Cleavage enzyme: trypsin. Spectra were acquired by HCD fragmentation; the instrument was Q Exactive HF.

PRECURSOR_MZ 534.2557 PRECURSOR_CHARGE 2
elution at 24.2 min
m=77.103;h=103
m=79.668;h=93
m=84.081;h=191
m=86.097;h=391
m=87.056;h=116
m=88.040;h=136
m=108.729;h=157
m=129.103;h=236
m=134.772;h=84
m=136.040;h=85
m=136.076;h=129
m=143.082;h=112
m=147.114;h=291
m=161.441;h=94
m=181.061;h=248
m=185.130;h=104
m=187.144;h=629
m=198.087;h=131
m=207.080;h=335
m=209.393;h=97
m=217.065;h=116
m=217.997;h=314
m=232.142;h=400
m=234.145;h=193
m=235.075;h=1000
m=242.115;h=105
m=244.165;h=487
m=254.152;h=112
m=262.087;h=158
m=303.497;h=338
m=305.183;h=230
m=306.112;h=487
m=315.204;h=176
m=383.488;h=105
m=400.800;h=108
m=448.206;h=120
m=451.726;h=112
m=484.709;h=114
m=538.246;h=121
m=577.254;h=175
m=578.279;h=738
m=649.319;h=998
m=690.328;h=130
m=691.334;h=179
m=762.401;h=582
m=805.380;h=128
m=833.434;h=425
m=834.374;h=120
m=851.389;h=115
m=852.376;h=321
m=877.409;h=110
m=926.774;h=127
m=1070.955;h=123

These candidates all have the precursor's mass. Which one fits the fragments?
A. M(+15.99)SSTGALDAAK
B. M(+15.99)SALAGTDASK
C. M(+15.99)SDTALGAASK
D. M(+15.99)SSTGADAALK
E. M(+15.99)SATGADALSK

B (M(+15.99)SALAGTDASK). Matches (b and y ions) = 3 for A, 10 for B, 6 for C, 3 for D and 7 for E.

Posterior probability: 99%
Explained peaks: 84.081 (immonium K-NH3) | 86.097 (immonium L/I) | 88.040 (immonium D) | 129.103 (y1-H2O) | 147.114 (y1) | 185.130 (int(AL)) | 207.080 (a2) | 217.065 (b2-H2O) | 234.145 (y2) | 235.075 (b2) | 242.115 (b3-CH4SO) | 305.183 (y3) | 306.112 (b3) | 578.279 (y6) | 649.319 (y7) | 762.401 (y8) | 833.434 (y9) | 834.374 (b9)